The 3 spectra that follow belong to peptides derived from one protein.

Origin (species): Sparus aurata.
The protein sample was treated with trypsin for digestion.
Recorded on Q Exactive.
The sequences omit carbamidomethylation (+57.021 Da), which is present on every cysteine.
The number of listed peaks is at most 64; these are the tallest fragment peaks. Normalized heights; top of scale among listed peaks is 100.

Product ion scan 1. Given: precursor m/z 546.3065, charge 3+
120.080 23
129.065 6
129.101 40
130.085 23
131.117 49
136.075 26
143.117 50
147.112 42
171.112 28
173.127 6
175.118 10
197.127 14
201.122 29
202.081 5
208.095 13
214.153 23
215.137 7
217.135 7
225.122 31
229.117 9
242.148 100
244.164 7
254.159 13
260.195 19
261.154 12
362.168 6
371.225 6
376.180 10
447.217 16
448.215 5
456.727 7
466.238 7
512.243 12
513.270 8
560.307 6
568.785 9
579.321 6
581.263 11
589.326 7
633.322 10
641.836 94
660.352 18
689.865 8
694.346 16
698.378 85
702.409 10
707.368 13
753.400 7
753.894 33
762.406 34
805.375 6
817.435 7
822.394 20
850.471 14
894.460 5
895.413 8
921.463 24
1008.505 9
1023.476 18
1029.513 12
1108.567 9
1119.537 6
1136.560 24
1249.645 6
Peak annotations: [(147.112, "y1 +K"), (260.195, "y2 +I"), (589.326, "y5 +SNQ"), (702.409, "y6 +L"), (817.435, "y7 +D"), (1029.513, "y9 +PD"), (641.836, "y11^2+ +PR"), (698.378, "y12^2+ +I"), (762.406, "y13^2+ +Q"), (242.148, "b2 +IQ"), (1249.645, "b11"), (129.101, "y1-H2O"), (130.085, "y1-NH3"), (371.225, "y3-NH3"), (633.322, "y11-NH3^2+"), (689.865, "y12-NH3^2+"), (753.400, "y13-H2O^2+"), (753.894, "y13-NH3^2+"), (225.122, "b2-NH3"), (214.153, "a2"), (173.127, "internal LS-CO"), (201.122, "internal LS"), (202.081, "internal SN"), (229.117, "internal DL"), (254.159, "internal PR"), (466.238, "internal PRPD"), (581.263, "internal PRPDD"), (694.346, "internal PRPDDL")]
Top hit: IQIPRPDDLSNQIK, probability 99%

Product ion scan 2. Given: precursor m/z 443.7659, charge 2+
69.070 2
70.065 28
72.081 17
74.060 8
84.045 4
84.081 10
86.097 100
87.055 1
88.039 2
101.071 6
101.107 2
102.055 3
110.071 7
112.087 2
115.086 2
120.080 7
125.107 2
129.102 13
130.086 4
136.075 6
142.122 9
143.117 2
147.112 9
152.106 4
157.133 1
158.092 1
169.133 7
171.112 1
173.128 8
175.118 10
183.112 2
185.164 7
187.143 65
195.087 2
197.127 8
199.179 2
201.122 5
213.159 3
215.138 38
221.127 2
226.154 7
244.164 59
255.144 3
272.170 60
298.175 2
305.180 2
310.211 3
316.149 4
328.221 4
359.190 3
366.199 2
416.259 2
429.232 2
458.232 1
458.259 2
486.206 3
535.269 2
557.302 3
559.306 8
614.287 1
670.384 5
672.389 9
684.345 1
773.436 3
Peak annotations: [(147.112, "y1 +K"), (244.164, "y2 +P"), (359.190, "y3 +D"), (458.259, "y4 +V"), (559.306, "y5 +T"), (672.389, "y6 +I"), (773.436, "y7 +T"), (215.138, "b2 +LT"), (328.221, "b3 +I"), (129.102, "y1-H2O"), (130.086, "y1-NH3"), (226.154, "y2-H2O"), (197.127, "b2-H2O"), (310.211, "b3-H2O"), (187.143, "a2"), (173.128, "internal TV-CO"), (183.112, "internal TV-H2O"), (201.122, "internal TV"), (316.149, "internal TVD"), (429.232, "internal ITVD"), (70.065, "imm. P"), (72.081, "imm. V"), (74.060, "imm. T"), (84.081, "imm. K-NH3"), (86.097, "imm. L/I"), (88.039, "imm. D"), (101.107, "imm. K")]
Top hit: LTITVDPK, probability 99%

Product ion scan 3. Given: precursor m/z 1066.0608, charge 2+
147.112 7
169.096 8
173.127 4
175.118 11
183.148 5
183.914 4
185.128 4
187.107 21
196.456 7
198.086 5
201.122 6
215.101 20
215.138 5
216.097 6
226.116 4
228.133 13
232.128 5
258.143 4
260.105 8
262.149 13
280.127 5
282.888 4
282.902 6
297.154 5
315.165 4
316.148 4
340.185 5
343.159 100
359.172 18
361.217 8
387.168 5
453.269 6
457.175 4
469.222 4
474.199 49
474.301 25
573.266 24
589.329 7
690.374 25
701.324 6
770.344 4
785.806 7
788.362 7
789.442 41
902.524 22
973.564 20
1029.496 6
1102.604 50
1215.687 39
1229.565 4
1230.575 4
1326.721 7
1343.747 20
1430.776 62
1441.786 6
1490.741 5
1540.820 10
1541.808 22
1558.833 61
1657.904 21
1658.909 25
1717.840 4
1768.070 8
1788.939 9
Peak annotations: [(175.118, "y1 +R"), (262.149, "y2 +S"), (361.217, "y3 +V"), (474.301, "y4 +L"), (589.329, "y5 +D"), (690.374, "y6 +T"), (789.442, "y7 +V"), (902.524, "y8 +I"), (973.564, "y9 +A"), (1102.604, "y10 +E"), (1215.687, "y11 +I"), (1343.747, "y12 +Q"), (1430.776, "y13 +S"), (1558.833, "y14 +Q"), (1657.904, "y15 +V"), (1788.939, "y16 +M"), (215.101, "b2 +DV"), (343.159, "b3 +Q"), (474.199, "b4 +M"), (573.266, "b5 +V"), (701.324, "b6 +Q"), (788.362, "b7 +S"), (1029.496, "b9 +QI"), (1229.565, "b11 +EA"), (1326.721, "y12-NH3"), (1540.820, "y14-H2O"), (1541.808, "y14-NH3"), (457.175, "b4-NH3"), (770.344, "b7-H2O"), (187.107, "a2"), (315.165, "a3"), (173.127, "internal VT-CO"), (185.128, "internal AI"), (198.086, "internal QS-H2O"), (201.122, "internal VT"), (216.097, "internal QS"), (228.133, "internal VQ"), (260.105, "internal QM"), (316.148, "internal VTD"), (359.172, "internal VQM"), (1230.575, "b11 iso1"), (1658.909, "y15 iso1")]
Top hit: DVQMVQSQIEAIVTDLVSR, probability 99%

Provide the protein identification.
Vigilin (HDLBP, A0A671VJ82).

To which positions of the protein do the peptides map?
IQIPRPDDLSNQIK (188-201), DVQMVQSQIEAIVTDLVSR (420-438), LTITVDPK (1058-1065).

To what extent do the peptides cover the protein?
The covered part amounts to 41 of 1274 residues (3%).